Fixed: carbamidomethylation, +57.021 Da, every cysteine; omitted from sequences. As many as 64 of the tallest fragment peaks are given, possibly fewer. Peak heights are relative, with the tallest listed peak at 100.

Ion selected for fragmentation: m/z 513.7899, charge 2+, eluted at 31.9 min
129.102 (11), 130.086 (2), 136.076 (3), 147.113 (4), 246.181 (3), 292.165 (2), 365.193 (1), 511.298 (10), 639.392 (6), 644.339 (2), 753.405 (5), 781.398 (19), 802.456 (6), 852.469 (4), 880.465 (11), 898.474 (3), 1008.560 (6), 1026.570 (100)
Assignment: (-17.03)-QLYKGAHVK (prob. 99%)
Elemental formula: C48H75N13O12
Explained intensity: 94%
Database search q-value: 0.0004
Protein match: F-box only protein 11 (FBXO11, Q86XK2)
Protein positions: 238-246
Species: Homo sapiens
Residues the ladder does not order: Q1-L2, G5-A6
Marked peaks:
147.113 → y1+
246.181 → y2+
511.298 → y5+
639.392 → y6+
802.456 → y7+
644.339 → b6+
781.398 → b7+
880.465 → b8+
129.102 → y1-H2O+
130.086 → y1-NH3+
753.405 → a7+
852.469 → a8+
1026.570 → precursor+
365.193 → GAHV internal
136.076 → immonium Y

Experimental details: The sample originates from Homo sapiens. Protease: none. Tandem mass spectra were obtained on Orbitrap Fusion Lumos.